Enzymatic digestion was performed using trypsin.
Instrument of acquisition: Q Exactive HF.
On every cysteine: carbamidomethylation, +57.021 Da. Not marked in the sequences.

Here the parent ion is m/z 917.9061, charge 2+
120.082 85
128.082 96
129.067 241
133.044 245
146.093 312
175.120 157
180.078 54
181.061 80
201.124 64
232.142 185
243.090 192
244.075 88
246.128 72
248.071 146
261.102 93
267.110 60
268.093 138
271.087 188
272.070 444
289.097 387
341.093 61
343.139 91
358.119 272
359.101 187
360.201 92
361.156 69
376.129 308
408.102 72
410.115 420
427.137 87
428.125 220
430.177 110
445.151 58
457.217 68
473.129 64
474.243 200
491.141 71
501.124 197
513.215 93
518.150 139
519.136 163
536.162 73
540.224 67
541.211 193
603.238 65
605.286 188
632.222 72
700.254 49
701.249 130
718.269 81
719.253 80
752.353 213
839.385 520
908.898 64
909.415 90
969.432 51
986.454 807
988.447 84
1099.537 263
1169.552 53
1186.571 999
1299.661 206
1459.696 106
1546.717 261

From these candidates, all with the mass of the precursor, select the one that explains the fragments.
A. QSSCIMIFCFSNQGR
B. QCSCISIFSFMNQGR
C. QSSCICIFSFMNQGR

Answer B: QCSCISIFSFMNQGR. Series b and y, matched ions: 4 for A, 16 for B and 9 for C.

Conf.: very strong
Peak annotations:
120.082	Imm-F
133.044	Imm-C(cam)
175.120	y_1
201.124	internal IS
232.142	y_2
248.071	internal CS
261.102	a_2
271.087	b_2-H2O
272.070	b_2-NH3
289.097	b_2
358.119	b_3-H2O
359.101	b_3-NH3
360.201	y_3
361.156	internal SCI
376.129	b_3
408.102	internal CSC
457.217	y_4-NH3
474.243	y_4
513.215	internal FSFM
518.150	b_4-H2O
519.136	b_4-NH3
536.162	b_4
605.286	y_5
632.222	b_5-NH3
718.269	b_6-H2O
719.253	b_6-NH3
752.353	y_6
839.385	y_7
908.898	precursor-H2O^2
969.432	y_8-NH3
986.454	y_8
1099.537	y_9
1169.552	y_10-NH3
1186.571	y_10
1299.661	y_11
1459.696	y_12
1546.717	y_13